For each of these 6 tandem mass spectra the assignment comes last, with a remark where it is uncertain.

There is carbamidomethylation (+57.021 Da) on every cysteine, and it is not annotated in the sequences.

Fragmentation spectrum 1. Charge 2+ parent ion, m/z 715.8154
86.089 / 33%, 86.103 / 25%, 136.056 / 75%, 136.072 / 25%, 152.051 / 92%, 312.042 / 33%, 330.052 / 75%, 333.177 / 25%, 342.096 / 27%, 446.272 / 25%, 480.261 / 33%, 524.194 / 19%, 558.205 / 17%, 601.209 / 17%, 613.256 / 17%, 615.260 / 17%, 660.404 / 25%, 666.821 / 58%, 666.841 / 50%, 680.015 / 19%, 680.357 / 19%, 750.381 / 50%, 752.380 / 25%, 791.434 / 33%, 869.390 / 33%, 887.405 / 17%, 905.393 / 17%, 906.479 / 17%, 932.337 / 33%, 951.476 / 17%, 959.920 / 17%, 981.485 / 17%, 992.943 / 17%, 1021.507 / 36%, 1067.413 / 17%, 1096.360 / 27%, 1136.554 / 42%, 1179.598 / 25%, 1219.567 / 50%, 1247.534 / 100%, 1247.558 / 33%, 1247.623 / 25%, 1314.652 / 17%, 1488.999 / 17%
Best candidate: LT[+79.9663]DDDMTIIEGK
Conf.: probable, 90%
Mods: phosphorylation on T2
Calculated monoisotopic mass: 1429.6048 Da
From protein: UPF0337 protein YjbJ (yjbJ, P68207)
Position in protein: 24-35
Neutral mass: 1429.616 Da
Order not shown by the fragments: L1-D3, T7-I9, E10-K12
Ion assignments: 666.821 = precursor-H3PO4^2, 1219.567 = y11-H3PO4, 1021.507 = y9, 791.434 = y7, 333.177 = y3, 660.404 = y6

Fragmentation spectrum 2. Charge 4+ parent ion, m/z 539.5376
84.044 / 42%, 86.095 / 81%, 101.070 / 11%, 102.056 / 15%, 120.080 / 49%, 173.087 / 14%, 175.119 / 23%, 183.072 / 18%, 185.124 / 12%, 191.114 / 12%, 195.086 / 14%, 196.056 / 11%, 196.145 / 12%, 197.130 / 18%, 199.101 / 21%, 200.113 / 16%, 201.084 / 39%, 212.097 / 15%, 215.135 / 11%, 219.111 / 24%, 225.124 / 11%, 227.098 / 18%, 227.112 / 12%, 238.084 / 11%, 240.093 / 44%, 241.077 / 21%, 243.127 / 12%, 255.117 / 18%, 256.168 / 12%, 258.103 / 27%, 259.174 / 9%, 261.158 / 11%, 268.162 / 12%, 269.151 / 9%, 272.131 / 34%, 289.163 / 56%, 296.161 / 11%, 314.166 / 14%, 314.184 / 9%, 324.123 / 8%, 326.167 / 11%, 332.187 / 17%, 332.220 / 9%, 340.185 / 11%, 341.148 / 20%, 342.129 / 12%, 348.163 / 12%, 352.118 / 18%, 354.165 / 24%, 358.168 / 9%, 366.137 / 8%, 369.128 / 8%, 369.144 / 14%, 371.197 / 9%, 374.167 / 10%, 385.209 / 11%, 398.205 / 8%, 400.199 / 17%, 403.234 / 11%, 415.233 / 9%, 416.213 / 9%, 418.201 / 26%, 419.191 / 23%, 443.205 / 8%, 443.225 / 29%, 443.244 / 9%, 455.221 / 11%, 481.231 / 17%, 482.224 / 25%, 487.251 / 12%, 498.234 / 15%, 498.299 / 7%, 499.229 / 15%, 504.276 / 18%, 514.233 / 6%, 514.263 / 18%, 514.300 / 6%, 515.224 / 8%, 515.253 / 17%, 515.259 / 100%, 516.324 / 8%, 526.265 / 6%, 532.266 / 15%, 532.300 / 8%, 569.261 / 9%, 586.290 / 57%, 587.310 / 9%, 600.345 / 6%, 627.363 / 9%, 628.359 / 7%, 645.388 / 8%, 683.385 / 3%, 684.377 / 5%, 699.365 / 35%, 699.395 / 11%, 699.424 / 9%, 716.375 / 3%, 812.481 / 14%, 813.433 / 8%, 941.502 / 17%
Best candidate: EAIFALAQIEQELIAPENR
Conf.: confident, 99%
Mods: none
Calculated monoisotopic mass: 2154.1321 Da
From protein: D-tagatose-1,6-bisphosphate aldolase subunit GatZ (gatZ, Q8X7H4)
Position in protein: 290-308
Neutral mass: 2154.121 Da
Order not shown by the fragments: E1-A2, F4-A5, L6-Q11, E12-L13
Ion assignments: 515.259 = y4, 86.095 = imm(L/I), 586.290 = y5, 289.163 = y2, 120.080 = imm(F), 84.044 = imm(E-H2O), 201.084 = b2, 699.365 = y6, 272.131 = y2-NH3, 443.225 = b4-H2O, 418.201 = y3, 175.119 = y1, 183.072 = b2-H2O, 504.276 = a5, 514.263 = b5-H2O, 941.502 = y8, 400.199 = y3-H2O, 532.266 = b5, 102.056 = a1, 498.234 = y4-NH3, 314.166 = b3, 101.070 = imm(Q), 296.161 = b3-H2O, 569.261 = y5-NH3

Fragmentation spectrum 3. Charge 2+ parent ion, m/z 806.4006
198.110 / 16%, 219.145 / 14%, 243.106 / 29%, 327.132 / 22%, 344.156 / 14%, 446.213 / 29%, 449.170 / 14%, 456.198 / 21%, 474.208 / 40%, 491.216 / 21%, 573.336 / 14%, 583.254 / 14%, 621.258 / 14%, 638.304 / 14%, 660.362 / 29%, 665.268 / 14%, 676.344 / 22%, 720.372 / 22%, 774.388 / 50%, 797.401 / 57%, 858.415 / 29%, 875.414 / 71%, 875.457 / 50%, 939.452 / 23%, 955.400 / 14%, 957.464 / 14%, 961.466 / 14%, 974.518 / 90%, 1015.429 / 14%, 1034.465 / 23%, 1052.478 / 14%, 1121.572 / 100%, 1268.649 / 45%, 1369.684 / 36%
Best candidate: QNTFFVTNSGVQNR
Conf.: probable, 90%
Mods: none
Calculated monoisotopic mass: 1610.7801 Da
From protein: Putative acyl-CoA thioester hydrolase YbhC (ybhC, P46130)
Position in protein: 251-264
Neutral mass: 1610.787 Da
Order not shown by the fragments: Q1-N2, V6-T7, N8-R14
Ion assignments: 1121.572 = y10, 974.518 = y9, 797.401 = precursor-H2O^2, 774.388 = y7, 1268.649 = y11, 1369.684 = y12, 243.106 = b2, 858.415 = y8-NH3, 327.132 = b3-NH3, 676.344 = y12-H2O^2, 491.216 = b4, 344.156 = b3, 621.258 = b5-NH3, 638.304 = b5, 957.464 = y9-NH3

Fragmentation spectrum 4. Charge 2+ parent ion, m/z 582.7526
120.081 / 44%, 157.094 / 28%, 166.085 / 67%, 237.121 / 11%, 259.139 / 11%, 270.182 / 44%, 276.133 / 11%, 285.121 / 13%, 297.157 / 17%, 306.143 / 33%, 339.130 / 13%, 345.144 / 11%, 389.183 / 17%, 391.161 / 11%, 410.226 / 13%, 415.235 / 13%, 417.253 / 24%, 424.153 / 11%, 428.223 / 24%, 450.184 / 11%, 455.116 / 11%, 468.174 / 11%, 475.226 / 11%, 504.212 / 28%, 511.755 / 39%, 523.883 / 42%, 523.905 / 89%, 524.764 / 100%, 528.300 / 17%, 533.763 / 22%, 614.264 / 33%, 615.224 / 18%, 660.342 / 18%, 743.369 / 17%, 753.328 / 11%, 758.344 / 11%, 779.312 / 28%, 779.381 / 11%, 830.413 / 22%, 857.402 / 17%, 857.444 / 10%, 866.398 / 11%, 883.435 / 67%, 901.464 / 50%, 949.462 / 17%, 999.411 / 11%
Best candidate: VGLFQDTS[+79.9663]AF
Conf.: likely, 80%
Other candidates: VGLFQDT[+79.9663]SAF, unlikely, 20%
The doubt is over which residue is modified.
From protein: 3-hydroxydecanoyl-[acyl-carrier-protein] dehydratase (fabA, P0A6Q4)
Position in protein: 163-172
Neutral mass: 1163.491 Da
Ion assignments for the first candidate: 166.085 = y1, 120.081 = imm(F), 270.182 = b3, 306.143 = y3-H3PO4, 417.253 = b4, 533.763 = precursor-H3PO4^2, 830.413 = b8-H3PO4, 660.342 = b6, 743.369 = b7-H2O, 455.116 = int DTS[+79.9663]A, 237.121 = y2, 391.161 = int FQD, 999.411 = b9

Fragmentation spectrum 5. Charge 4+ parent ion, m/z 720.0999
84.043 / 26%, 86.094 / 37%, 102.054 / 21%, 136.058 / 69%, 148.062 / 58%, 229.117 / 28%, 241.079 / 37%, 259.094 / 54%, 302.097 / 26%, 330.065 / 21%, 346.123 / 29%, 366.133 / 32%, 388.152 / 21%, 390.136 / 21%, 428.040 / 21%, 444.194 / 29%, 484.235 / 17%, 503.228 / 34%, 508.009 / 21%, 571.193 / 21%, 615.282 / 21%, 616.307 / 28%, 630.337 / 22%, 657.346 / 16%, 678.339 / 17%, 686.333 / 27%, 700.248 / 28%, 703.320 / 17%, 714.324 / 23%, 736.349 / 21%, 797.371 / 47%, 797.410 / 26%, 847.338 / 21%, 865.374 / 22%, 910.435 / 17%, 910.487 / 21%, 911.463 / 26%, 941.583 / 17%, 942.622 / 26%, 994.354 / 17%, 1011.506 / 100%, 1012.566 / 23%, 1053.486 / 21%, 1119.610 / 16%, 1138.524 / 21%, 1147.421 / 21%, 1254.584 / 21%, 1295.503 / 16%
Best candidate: LMEEISYDASDLSGQNITIDADYVSK
Conf.: possible, 60%
Neutral mass: 2876.370 Da
Ion assignments: 1011.506 = y9, 797.371 = y7, 86.094 = imm(L/I), 616.307 = b5, 910.435 = y8, 703.320 = b6

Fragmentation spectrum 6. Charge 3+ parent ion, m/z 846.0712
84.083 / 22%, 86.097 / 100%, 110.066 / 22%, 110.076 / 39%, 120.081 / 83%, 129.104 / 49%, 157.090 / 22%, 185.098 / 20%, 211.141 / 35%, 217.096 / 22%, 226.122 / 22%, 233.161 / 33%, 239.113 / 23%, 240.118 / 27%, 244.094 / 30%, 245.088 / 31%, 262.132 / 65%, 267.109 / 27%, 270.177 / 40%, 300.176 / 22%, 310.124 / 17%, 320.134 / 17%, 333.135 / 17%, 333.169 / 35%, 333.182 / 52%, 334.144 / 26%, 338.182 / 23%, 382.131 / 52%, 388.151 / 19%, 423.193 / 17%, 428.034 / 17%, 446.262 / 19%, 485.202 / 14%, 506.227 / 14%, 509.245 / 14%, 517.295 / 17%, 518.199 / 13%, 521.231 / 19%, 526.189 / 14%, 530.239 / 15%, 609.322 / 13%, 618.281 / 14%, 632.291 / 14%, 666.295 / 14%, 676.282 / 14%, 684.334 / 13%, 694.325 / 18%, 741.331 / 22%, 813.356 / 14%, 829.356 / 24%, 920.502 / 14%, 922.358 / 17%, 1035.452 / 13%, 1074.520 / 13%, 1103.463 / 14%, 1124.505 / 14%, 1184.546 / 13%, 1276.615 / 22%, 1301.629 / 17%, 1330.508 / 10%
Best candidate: GVLFNSGEFNGLDHEAAFNAIADK
Conf.: possible, 60%
Neutral mass: 2535.192 Da
Ion assignments: 86.097 = imm(L/I), 120.081 = imm(F), 333.182 = y3, 129.104 = a2, 270.177 = b3, 388.151 = int NSGE, 446.262 = y4, 517.295 = y5, 1301.629 = y12

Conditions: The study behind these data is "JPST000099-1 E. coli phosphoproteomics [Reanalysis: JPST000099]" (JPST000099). Sample from Escherichia coli. Proteolytic enzyme: trypsin. Instrument for these spectra: TripleTOF 5600.